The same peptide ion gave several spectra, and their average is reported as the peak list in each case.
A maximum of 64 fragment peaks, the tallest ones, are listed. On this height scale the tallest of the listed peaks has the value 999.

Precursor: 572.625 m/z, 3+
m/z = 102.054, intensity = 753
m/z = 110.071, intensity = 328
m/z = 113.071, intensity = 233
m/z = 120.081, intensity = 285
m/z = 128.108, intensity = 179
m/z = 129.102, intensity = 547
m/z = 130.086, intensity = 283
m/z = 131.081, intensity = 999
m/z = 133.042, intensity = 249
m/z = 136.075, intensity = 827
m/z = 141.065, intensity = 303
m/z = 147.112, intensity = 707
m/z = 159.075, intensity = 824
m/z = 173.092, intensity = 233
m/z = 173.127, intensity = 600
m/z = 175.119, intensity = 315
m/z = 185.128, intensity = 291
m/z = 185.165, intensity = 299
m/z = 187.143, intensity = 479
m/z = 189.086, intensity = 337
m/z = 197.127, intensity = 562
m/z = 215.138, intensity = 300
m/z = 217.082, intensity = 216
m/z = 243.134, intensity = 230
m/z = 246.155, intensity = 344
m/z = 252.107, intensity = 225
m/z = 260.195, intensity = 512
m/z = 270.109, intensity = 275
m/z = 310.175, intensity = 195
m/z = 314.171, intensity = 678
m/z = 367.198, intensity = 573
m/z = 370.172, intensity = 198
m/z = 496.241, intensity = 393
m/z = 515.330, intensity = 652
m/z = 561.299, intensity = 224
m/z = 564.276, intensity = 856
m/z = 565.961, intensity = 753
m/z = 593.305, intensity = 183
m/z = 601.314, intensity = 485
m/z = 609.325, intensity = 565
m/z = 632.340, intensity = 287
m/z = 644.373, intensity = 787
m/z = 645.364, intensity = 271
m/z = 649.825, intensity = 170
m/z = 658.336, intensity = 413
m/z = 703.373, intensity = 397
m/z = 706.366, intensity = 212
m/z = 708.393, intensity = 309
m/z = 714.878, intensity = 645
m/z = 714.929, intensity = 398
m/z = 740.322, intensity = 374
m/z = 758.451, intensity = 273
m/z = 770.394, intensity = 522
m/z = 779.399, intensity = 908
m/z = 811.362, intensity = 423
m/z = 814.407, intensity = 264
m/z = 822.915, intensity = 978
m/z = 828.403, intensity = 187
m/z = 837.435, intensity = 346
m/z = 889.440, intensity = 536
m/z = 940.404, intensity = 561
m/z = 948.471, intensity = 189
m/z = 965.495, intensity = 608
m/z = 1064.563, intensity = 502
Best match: ASELNHVQEVLEGYK (prob. 0.99)
Modified residues: none | Chemical formula: C75H118N20O26 | Calculated monoisotopic mass: 1714.8526 Da | Bonds covered: 14 of 14
What each peak is: immonium E (102.05), immonium H (110.07), y1-H2O (129.10), y1-NH3 (130.09), a2 (131.08), immonium Y (136.08), b2-H2O (141.07), y1 (147.11), b2 (159.08), SE-CO internal (189.09), EL-CO internal (215.14), SE internal (217.08), EL internal (243.13), NH internal (252.11), b3-H2O (270.11), y2 (310.18), y3 (367.20), y4 (496.24), y10^2+ (601.31), y5 (609.33), y11-NH3^2+ (649.83), y11^2+ (658.34), y12-NH3^2+ (706.37), y6 (708.39), y12^2+ (714.88), y13-H2O^2+ (770.39), y13^2+ (779.40), y14-NH3^2+ (814.41), y14^2+ (822.92), y7 (837.44), y8-NH3 (948.47), y8 (965.50), y9 (1064.56)

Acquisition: Species of origin: Homo sapiens. Fragmentation was done with HCD.